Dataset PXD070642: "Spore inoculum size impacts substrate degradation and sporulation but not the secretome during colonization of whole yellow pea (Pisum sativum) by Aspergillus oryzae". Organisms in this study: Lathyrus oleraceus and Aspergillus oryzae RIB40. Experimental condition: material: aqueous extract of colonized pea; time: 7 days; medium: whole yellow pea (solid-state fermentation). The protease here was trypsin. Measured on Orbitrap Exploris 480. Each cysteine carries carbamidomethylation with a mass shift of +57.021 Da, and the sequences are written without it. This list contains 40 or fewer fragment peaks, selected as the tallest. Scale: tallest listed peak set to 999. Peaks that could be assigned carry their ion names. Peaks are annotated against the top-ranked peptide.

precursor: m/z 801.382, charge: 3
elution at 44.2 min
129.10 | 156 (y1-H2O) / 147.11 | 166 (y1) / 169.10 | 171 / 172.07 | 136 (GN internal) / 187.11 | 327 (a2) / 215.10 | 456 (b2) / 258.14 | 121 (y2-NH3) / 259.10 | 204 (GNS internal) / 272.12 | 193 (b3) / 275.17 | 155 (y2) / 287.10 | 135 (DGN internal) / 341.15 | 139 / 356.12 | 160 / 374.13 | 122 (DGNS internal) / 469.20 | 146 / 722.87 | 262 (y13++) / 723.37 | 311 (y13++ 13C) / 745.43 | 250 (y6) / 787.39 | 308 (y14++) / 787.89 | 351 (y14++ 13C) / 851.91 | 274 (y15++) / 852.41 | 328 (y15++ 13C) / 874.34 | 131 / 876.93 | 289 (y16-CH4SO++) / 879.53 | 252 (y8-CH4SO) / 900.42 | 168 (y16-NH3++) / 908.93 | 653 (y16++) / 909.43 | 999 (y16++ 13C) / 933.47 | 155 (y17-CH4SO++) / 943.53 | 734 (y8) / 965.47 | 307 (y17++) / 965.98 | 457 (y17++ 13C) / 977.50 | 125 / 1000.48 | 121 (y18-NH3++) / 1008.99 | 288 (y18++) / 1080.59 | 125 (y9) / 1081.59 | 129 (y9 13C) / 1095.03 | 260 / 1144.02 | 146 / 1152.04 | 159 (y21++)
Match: VDGNSLNEEGSGYHPTPIM(+15.99)LQK (confidence 0.99)
Mods: oxidation on M19; Elemental formula: C102H160N28O37S; Bonds covered: 14 of 21; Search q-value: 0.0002; From protein: DNA, SC005 (AO090005000064, Q2UTD2); Species: Aspergillus oryzae; Stretches of unproven order: G10-Y13, P15-T16, P17-L20